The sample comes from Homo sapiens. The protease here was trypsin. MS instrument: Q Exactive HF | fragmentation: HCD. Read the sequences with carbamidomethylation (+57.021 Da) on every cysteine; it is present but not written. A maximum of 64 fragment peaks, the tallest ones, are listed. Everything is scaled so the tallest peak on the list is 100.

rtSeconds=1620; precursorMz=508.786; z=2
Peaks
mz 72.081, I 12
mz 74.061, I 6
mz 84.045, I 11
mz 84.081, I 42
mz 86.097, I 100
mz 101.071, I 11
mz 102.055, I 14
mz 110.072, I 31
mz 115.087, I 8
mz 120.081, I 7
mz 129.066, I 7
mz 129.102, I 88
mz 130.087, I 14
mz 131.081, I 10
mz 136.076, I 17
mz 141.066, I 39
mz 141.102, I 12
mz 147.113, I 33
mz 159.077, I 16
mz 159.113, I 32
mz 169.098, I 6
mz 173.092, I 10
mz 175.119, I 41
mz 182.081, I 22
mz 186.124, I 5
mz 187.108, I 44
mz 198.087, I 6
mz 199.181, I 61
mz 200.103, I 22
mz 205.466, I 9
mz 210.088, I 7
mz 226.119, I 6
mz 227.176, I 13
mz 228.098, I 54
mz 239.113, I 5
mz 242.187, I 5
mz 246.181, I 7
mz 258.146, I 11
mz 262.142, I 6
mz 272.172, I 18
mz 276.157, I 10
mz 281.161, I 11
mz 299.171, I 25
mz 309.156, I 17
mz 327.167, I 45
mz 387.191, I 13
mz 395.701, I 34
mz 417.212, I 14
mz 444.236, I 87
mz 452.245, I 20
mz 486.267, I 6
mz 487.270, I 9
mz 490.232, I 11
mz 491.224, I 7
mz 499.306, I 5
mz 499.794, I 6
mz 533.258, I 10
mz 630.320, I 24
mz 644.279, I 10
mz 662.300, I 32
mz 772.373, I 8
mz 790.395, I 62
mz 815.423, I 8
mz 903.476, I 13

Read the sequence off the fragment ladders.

With a charge of 2+, the precursor at m/z 508.786 amounts to 1015.557 Da as a neutral molecule.

y series, reading in from the C-terminus, initial value water plus a proton (19.018):
y1 147.113: +128.095 = K
y2 276.157: +129.044 = E
y4 533.258: +257.101 = perhaps A + W, or C(+57.02) + P, or E + Q (order unknown)
y5 662.300: +129.042 = E
y6 790.395: +128.095 = K
y7 903.476: +113.081 = L/I
How far from the last y ion to MH+? 113.09 = L/I

Partial sequence: LLKE{257.101}EK. L is written for L/I.

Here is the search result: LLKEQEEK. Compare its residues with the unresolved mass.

257.101: QE, 257.101 by calculation
Calculated mass 1015.555 Da; observed 1015.557 Da.

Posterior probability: 99%
Peak assignments: immonium E-H2O at 84.05, immonium K-NH3 at 84.08, immonium L/I at 86.10, immonium Q at 101.07, immonium E at 102.06, y1-H2O at 129.10, y1-NH3 at 130.09, y1 at 147.11, a2 at 199.18, b2 at 227.18, y2-H2O at 258.15, y2 at 276.16, y3-H2O at 387.19, y6++ at 395.70, y7++ at 452.25, y4 at 533.26, y5 at 662.30, y6 at 790.40, y7 at 903.48